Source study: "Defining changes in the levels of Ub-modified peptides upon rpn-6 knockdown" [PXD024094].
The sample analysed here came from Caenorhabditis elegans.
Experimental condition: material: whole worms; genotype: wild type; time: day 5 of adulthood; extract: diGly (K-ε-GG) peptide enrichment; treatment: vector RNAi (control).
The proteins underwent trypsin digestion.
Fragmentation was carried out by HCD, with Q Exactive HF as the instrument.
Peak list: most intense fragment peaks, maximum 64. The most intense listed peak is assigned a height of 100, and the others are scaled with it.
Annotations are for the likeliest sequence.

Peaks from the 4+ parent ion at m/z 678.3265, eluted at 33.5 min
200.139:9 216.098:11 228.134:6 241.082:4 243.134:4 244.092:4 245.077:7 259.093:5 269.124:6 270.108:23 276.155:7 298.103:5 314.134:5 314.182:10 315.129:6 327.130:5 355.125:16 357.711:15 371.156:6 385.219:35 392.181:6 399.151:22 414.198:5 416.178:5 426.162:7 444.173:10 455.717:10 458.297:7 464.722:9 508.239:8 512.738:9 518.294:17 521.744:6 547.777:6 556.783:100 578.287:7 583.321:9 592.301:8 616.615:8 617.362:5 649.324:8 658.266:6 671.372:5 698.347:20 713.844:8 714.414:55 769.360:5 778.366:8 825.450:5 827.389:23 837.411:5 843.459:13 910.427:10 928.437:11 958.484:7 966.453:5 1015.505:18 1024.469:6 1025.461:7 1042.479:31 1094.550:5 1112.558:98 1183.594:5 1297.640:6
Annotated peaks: 200.139 is int. NI-CO, 216.098 is int. TN, 228.134 is int. NI, 241.082 is int. EE-H2O, 243.134 is int. IE, 244.092 is int. EGG, 245.077 is int. DE, 259.093 is int. EE, 270.108 is int. PGD, 276.155 is y2, 314.134 is int. PTD, 314.182 is b2, 315.129 is int. EGGA, 357.711 is y5²⁺, 385.219 is b3, 399.151 is int. PGDE, 414.198 is b7²⁺, 455.717 is b8-H2O²⁺, 464.722 is b8²⁺, 512.738 is b9-H2O²⁺, 518.294 is y3, 521.744 is b9²⁺, 547.777 is y9-H2O²⁺, 556.783 is y9²⁺, 578.287 is b10²⁺, 583.321 is b5, 592.301 is y10²⁺, 617.362 is y4, 649.324 is y12²⁺, 658.266 is int. PTDETN, 698.347 is b6, 713.844 is y13²⁺, 714.414 is y5, 769.360 is y14-H2O²⁺, 778.366 is y14²⁺, 825.450 is y6-H2O, 827.389 is b7, 843.459 is y6, 910.427 is b8-H2O, 928.437 is b8, 958.484 is y7, 1015.505 is y8, 1024.469 is b9-H2O, 1025.461 is b9-NH3, 1042.479 is b9, 1094.550 is y9-H2O, 1112.558 is y9, 1183.594 is y10, 1297.640 is y12
Hits:
* K[+114.0429]AAPTDETNIEEGGAPGDEPVK[+114.0429]EK	0.80
* anything else	0.20
Neutral mass: 2709.277 Da